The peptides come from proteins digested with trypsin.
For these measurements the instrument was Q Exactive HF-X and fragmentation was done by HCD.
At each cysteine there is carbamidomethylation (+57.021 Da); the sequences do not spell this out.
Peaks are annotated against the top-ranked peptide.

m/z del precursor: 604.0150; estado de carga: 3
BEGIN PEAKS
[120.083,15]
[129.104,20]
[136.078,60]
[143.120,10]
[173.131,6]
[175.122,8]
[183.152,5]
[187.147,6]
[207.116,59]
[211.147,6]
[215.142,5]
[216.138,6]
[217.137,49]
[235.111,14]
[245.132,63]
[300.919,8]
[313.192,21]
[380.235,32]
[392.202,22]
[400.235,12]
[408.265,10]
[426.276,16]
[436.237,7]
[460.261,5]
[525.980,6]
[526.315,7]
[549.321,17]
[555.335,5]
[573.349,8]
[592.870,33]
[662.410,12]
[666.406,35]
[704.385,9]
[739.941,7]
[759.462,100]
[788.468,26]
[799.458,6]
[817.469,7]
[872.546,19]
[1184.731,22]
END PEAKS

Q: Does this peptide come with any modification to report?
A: Negative.

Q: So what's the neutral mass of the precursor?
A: 1809.023 Da; that is (m/z − 1.00728) times 3.

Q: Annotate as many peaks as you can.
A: 175.122 -> y1 +R, 436.237 -> y3 +NF, 549.321 -> y4 +I, 662.410 -> y5 +L, 759.462 -> y6 +P, 380.235 -> y6++, 872.546 -> y7 +L, 1184.731 -> y10 +PSK, 592.870 -> y10++, 666.406 -> y11++ +F, 739.941 -> y12++ +F, 788.468 -> y13++ +P, 525.980 -> y13+++, 235.111 -> b2 +AY, 207.116 -> a2, 183.152 -> internal LP-CO, 211.147 -> internal LP, 216.138 -> internal SK, 217.137 -> internal PF-CO, 245.132 -> internal PF, 313.192 -> internal PSK, 392.202 -> internal PFF, 426.276 -> internal PSKL, 460.261 -> internal FPSK, 704.385 -> internal PFFPSK, 120.083 -> imm(F), 136.078 -> imm(Y), 526.315 -> y13+++ isotope

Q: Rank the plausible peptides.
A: {"AYPFFPSKLPLINFR": "99%"}